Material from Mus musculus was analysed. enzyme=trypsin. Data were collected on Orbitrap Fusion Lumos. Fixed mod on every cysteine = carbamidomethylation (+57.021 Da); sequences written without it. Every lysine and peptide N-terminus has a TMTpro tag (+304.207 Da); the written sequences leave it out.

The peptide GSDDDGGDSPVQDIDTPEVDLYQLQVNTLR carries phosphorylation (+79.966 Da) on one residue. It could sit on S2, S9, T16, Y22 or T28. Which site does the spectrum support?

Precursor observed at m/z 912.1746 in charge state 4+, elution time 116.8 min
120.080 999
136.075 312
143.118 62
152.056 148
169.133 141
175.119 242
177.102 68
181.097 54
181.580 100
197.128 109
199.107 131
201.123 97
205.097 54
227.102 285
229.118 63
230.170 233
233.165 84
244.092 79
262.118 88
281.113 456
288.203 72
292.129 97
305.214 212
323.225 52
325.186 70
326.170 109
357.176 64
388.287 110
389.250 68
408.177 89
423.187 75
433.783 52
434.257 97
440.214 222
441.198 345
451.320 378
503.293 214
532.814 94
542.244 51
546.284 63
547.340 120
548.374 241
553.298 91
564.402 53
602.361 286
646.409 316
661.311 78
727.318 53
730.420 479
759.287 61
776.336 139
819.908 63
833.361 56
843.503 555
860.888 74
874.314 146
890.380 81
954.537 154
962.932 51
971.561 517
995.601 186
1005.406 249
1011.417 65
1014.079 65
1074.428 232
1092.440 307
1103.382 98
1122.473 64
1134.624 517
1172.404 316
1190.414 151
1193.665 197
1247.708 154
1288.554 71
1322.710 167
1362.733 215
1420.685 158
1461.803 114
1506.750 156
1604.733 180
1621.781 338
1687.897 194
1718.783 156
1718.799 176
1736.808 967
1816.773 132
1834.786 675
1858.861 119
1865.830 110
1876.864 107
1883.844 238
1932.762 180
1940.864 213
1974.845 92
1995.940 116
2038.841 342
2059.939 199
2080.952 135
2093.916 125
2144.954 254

Modification site S2, peptide GS(+79.97)DDDGGDSPVQDIDTPEVDLYQLQVNTLR. b4 at 759.287, b5 at 874.314 and b8 at 1103.382 can be matched with the modification on S2, but not with it on S9. Judged by b5 at 874.314, b8 at 1103.382 and b9 at 1190.414, the fit is to S2 and not to T16. Supporting ion data: y9 at 1134.624, y11 at 1362.733 and y14 at 1687.897. Fit: S2, not Y22.

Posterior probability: 0.99
Fragment matches: {"843.503": "y7", "1134.624": "y9", "971.561": "y8", "730.420": "y6", "441.198": "internal PEVD", "1172.404": "b9-H2O", "136.075": "imm. Y", "1092.440": "b9-H3PO4", "602.361": "y5", "1005.406": "b8-H3PO4", "175.119": "y1", "440.214": "internal PVQD", "1362.733": "y11", "503.293": "y4", "305.214": "cleaved tag", "1687.897": "y14", "954.537": "y8-NH3", "1247.708": "y10", "1190.414": "b9", "874.314": "b5", "776.336": "b5-H3PO4", "1461.803": "y12", "326.170": "internal PEV", "1103.382": "b8", "553.298": "internal PVQDI", "890.380": "b7-H3PO4", "661.311": "b4-H3PO4", "288.203": "y2", "1288.554": "b11-H3PO4", "325.186": "internal PVQ", "389.250": "y3", "357.176": "internal QDI", "546.284": "b3-H3PO4", "759.287": "b4", "833.361": "b6-H3PO4"}